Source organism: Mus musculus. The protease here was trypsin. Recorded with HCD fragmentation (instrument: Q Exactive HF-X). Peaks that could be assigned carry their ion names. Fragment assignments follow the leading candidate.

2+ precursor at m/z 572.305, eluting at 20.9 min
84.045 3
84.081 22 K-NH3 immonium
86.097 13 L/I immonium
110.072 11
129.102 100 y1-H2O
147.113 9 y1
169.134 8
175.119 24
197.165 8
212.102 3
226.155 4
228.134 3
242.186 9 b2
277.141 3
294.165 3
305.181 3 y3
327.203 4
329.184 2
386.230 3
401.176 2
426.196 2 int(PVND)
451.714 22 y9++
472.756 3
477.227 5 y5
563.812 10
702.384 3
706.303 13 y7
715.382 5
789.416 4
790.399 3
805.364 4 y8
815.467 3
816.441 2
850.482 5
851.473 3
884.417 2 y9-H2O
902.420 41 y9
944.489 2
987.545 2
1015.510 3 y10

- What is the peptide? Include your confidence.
  KIPVNDGDASK, 0.99

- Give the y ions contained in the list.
  y1, y3, y5, y7, y8, y9 and y10.